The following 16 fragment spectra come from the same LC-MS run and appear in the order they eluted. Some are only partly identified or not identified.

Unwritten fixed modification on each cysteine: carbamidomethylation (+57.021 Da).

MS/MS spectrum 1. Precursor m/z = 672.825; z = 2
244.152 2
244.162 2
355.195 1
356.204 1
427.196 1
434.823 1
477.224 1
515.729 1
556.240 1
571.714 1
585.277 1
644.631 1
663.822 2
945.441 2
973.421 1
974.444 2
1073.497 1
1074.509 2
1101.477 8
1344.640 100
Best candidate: ASREEEEAAQPK, probable
Peak assignments: y2 (244.162), y3-NH3 (355.195), b4-NH3 (427.196), y9 2+ (515.729), b5-NH3 (556.240), y10-NH3 2+ (585.277), precursor-H2O 2+ (663.822), b9 (973.421), b10 (1101.477), precursor (1344.640)

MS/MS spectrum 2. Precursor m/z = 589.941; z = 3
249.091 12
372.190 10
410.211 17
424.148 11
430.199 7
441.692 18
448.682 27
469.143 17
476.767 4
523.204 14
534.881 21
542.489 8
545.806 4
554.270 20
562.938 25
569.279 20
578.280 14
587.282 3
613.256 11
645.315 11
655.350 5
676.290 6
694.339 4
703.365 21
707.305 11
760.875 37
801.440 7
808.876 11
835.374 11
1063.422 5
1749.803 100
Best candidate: M(+15.99)TNTDKQNQM(+15.99)ANAIR, probable
Peak assignments: b2 (249.091), y7 2+ (410.211), y12-H2O 2+ (694.339), b6 (707.305), b7 (835.374)

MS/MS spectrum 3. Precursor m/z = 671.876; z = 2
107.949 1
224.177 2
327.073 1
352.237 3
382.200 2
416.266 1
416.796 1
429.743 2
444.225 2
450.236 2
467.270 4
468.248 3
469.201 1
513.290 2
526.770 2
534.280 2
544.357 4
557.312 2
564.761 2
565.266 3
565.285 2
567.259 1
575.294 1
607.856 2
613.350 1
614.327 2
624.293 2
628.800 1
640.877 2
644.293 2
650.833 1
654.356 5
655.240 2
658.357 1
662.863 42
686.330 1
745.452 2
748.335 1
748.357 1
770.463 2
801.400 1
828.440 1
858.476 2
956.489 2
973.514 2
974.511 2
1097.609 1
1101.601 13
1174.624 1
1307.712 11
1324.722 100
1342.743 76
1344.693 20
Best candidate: QLKDNEAKAVAR, secure
Peak assignments: b3-H2O (352.237), y4 (416.266), y8 2+ (429.743), b4-H2O (467.270), b4-NH3 (468.248), y5 (544.357), y11 2+ (607.856), precursor-H2O 2+ (662.863), y8 (858.476), y9-NH3 (956.489), y9 (973.514), y9 isotope (974.511), b10 (1097.609), y10 (1101.601), precursor (1342.743)

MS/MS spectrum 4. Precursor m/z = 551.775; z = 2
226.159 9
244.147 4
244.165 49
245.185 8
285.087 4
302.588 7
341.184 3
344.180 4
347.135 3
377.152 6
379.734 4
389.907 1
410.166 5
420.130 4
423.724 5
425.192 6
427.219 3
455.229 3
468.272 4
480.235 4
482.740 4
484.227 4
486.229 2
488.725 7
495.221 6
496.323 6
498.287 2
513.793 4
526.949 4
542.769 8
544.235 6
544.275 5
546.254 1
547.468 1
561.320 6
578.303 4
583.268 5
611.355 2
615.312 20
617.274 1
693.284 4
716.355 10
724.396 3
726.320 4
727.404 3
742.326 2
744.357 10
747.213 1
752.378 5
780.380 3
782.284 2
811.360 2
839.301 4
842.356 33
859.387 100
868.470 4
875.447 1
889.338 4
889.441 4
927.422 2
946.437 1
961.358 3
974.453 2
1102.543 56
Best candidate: (-17.03)-QIVAAYDDPK, uncertain
Peak assignments: y2 (244.165), y3-H2O (341.184), precursor-H2O 2+ (542.769), b7 (744.357), b8-NH3 (842.356), b8 (859.387), precursor (1102.543)

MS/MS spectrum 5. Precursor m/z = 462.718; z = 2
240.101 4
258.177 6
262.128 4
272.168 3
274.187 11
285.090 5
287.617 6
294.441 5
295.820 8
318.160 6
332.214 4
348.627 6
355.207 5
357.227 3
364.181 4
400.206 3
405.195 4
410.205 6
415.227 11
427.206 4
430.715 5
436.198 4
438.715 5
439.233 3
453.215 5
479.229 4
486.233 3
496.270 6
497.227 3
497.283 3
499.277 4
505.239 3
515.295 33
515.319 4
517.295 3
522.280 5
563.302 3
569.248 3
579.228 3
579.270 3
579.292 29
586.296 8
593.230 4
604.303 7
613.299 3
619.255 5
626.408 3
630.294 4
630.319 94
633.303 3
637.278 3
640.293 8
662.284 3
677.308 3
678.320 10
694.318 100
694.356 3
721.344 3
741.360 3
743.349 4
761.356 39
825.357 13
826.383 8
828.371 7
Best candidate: VMDGTM(+15.99)VR, secure
Peak assignments: y2 (274.187), precursor-CH4SO 2+ (430.715), y4-NH3 (505.239), y5-CH4SO (515.295), y5 (579.292), y6-CH4SO (630.319), y6 (694.318), y7-CH4SO (761.356), y7 (825.357)

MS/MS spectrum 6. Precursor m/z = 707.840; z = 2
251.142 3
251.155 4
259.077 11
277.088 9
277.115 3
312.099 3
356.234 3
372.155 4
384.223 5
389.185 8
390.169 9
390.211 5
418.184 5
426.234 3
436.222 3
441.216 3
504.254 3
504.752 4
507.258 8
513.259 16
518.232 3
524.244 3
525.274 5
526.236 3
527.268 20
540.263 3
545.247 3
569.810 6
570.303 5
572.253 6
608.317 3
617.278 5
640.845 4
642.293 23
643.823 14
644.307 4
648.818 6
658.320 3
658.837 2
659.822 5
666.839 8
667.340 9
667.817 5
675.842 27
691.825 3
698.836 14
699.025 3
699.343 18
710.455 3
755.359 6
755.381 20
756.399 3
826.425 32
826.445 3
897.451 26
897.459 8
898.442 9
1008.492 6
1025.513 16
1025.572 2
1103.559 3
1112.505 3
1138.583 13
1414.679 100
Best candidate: EM(+15.99)LQAAIDHSQR, secure
Peak assignments: b2-H2O (259.077), b2 (277.088), b3-H2O (372.155), int LQAA (384.223), int M(+15.99)LQ (389.185), b3 (390.169), y3 (390.211), y9-H2O 2+ (504.254), y9-NH3 2+ (504.752), y9 2+ (513.259), b4 (518.232), y4 (527.268), y10 2+ (569.810), y5 (642.293), precursor-CH4SO 2+ (675.842), precursor-H2O 2+ (698.836), precursor-H2O 2+ isotope (699.343), y6 (755.381), y7 (826.425), y8 (897.451), y9-NH3 (1008.492), y9 (1025.513), b10 (1112.505), y10 (1138.583), precursor (1414.679)

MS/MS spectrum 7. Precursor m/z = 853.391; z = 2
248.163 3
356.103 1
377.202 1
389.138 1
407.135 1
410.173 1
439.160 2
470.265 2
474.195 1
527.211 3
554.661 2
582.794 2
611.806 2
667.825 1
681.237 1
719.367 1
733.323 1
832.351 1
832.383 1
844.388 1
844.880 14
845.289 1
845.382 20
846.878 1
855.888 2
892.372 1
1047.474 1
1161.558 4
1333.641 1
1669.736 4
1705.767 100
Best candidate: QDETAPDVMRGEETK, probable
Peak assignments: y2 (248.163), y3 (377.202), b5-H2O (527.211), y6 (719.367), precursor-H2O 2+ (844.388), precursor-NH3 2+ (844.880), precursor-NH3 2+ isotope (845.382), y9-NH3 (1047.474), y10 (1161.558), y12 (1333.641), precursor (1705.767)

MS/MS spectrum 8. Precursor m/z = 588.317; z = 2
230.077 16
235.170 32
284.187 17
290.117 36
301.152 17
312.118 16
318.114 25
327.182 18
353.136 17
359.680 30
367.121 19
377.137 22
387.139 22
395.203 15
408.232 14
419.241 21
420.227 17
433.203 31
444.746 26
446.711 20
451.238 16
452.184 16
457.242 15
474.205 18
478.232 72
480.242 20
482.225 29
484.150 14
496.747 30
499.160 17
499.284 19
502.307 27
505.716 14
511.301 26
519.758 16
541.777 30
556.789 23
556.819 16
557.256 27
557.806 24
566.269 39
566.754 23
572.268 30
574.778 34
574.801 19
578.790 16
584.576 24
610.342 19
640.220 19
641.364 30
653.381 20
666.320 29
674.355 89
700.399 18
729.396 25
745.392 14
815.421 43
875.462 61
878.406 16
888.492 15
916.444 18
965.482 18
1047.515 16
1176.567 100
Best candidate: LVAM(+15.99)APVPM(+15.99)SK, probable
Peak assignments: y8 2+ (446.711), y4 (478.232), y6 (674.355), y7 (745.392)

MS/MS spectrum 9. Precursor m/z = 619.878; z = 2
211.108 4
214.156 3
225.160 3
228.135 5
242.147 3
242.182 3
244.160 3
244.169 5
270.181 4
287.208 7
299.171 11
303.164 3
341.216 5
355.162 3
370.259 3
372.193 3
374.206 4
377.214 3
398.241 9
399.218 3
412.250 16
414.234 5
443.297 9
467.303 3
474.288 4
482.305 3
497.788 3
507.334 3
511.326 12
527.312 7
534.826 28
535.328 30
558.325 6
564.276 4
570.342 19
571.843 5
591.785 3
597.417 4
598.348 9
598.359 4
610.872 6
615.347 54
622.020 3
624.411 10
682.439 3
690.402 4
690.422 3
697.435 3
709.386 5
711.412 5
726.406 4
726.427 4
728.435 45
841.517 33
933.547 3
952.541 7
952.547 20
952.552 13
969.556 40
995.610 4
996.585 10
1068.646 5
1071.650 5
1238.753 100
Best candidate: VAVQLLGDKAPK, secure
Peak assignments: int VQ (228.135), a3 (242.182), y2 (244.169), b3 (270.181), y6-H2O 2+ (299.171), b4 (398.241), y8-H2O 2+ (412.250), int LGDK (414.234), y4 (443.297), b5 (511.326), y10 2+ (534.826), y10 2+ isotope (535.328), y5 (558.325), y11 2+ (570.342), precursor-H2O 2+ (610.872), y6 (615.347), b6 (624.411), y7-NH3 (711.412), y7 (728.435), y8 (841.517), y9-NH3 (952.547), y10 (1068.646), precursor (1238.753)

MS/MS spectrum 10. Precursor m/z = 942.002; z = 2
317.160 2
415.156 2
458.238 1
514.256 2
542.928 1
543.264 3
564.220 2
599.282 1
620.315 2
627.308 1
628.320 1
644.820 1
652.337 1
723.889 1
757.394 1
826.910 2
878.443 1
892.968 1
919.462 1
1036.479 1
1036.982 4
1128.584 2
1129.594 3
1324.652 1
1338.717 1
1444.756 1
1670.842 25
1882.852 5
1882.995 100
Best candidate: VIPEGMKPIANEGLSAEK, uncertain
Peak assignments: b6 (627.308), y16-H2O 2+ (826.910), y11 (1128.584), y14 (1444.756), y16 (1670.842), precursor (1882.995)

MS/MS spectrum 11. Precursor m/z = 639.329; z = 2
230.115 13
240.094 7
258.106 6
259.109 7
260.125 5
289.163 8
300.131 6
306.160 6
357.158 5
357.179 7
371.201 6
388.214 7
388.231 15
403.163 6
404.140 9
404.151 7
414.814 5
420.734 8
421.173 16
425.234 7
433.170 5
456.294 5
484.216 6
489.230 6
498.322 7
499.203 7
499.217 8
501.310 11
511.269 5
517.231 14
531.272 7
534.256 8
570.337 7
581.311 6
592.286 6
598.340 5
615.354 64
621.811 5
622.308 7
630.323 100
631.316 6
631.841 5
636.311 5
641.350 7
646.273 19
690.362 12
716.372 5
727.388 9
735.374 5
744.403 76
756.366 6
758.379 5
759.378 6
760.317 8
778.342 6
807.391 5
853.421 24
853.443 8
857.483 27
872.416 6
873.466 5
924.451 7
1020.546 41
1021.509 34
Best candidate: QEYLENIVNR, secure
Peak assignments: a2 (230.115), b2-H2O (240.094), b2 (258.106), y2 (289.163), int LEN (357.179), y3-NH3 (371.201), y3 (388.231), b3-H2O (403.163), b3-NH3 (404.140), y7-NH3 2+ (420.734), b3 (421.173), y4 (501.310), b4-NH3 (517.231), b4 (534.256), y5-NH3 (598.340), y5 (615.354), precursor-H2O 2+ (630.323), b5-NH3 (646.273), y6-NH3 (727.388), y6 (744.403), b6-NH3 (760.317), y7 (857.483), b7-H2O (872.416), y8 (1020.546)

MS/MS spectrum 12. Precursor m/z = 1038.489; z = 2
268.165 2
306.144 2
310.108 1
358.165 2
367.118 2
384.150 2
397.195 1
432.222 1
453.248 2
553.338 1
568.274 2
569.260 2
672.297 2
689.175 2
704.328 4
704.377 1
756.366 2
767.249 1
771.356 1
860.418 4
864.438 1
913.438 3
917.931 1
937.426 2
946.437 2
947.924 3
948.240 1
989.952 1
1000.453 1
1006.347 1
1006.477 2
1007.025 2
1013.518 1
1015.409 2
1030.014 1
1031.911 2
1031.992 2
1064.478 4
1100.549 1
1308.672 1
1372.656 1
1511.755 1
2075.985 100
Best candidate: ALGPNDPTFVGM(+15.99)GVSGGAEGAR, probable
Peak assignments: y4 (432.222), b5 (453.248), b6 (568.274), y8 (704.328), y10 (860.418), b9 (913.438), y19 2+ (917.931), y20-H2O 2+ (937.426), y20 2+ (946.437), y12 (1064.478), b14 (1372.656), precursor (2075.985)

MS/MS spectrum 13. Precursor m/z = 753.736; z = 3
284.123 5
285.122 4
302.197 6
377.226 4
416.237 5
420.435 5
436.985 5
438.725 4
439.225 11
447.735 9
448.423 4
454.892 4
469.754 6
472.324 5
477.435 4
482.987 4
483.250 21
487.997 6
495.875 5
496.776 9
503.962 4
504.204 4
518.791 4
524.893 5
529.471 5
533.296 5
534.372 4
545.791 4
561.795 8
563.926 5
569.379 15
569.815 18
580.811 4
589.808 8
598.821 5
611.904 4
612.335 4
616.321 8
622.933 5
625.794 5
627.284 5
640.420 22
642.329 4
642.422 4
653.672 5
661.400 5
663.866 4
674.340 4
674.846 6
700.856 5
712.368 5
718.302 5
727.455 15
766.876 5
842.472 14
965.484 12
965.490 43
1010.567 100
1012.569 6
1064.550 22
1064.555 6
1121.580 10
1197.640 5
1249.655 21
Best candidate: AAGHPIISM(+15.99)AVGQPADSAPVVVR, probable
Peak assignments: int PAD (284.123), b9-H2O 2+ (438.725), b9 2+ (447.735), y4 (472.324), b10 2+ (483.250), y10-H2O 2+ (496.776), y5 (569.379), y11 2+ (569.815), y12-NH3 2+ (589.808), b13-H2O 2+ (616.321), y6 (640.420), b15-NH3 2+ (700.856), y7 (727.455), b16 2+ (766.876), y8 (842.472), b10 (965.490), y10 (1010.567), b11 (1064.555), b12 (1121.580), b13 (1249.655)

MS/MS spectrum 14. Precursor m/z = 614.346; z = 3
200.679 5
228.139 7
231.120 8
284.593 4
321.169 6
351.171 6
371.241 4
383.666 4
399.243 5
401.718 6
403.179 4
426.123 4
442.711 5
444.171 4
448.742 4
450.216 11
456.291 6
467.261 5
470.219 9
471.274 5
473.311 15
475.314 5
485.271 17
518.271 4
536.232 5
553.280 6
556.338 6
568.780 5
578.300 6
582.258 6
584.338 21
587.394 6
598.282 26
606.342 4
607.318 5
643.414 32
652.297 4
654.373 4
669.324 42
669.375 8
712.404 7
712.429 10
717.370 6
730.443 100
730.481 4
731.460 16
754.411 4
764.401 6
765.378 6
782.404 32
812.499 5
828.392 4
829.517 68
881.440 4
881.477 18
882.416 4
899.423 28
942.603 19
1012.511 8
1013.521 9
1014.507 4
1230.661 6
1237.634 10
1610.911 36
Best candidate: VMPKDEQALVSGINIVK, probable
Peak assignments: b2 (231.120), int DEQA (444.171), b8 2+ (450.216), y4 (473.311), b5-H2O (553.280), int PKDEQ (598.282), y6 (643.414), int PKDEQA (669.324), y7-H2O (712.429), y7 (730.443), y8-NH3 (812.499), b7 (828.392), y8 (829.517), b8-NH3 (882.416), b8 (899.423), y9 (942.603), b9 (1012.511), b9 isotope (1013.521), b12-H2O (1237.634), y15 (1610.911)

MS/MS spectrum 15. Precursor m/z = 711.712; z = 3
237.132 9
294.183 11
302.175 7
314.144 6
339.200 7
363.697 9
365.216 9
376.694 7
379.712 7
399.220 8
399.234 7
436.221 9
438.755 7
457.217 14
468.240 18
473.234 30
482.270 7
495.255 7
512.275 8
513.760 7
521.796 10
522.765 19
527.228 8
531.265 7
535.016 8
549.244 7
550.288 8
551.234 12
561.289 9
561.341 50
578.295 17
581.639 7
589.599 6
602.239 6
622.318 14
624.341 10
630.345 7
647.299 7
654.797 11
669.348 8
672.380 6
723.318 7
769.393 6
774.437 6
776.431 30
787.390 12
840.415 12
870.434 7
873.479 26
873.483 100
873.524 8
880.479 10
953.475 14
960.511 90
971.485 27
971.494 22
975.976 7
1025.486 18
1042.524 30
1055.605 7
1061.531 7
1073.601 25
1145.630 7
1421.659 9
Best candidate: SGTNINVTTTALSPSQPVAFK, probable
Peak assignments: y2 (294.183), y3 (365.216), y7-H2O 2+ (379.712), b5 (473.234), y5 (561.341), y6-NH3 (672.380), b8-H2O (769.393), y7 (776.431), b8 (787.390), b9-H2O (870.434), y8 (873.483), y9 (960.511), b10-H2O (971.485), b11-H2O (1042.524), y10-H2O (1055.605), y10 (1073.601)

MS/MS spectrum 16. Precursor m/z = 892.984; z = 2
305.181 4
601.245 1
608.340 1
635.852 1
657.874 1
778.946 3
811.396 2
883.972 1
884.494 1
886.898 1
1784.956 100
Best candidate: VEIEWGGRPLTLETGK, uncertain
Peak assignments: y3 (305.181), y12 2+ (657.874), precursor-H2O 2+ (883.972), precursor (1784.956)

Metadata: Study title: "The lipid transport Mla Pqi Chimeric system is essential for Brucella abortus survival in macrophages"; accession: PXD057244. organism=Brucella abortus. Proteins were cut into peptides with trypsin. Recorded on timsTOF Pro.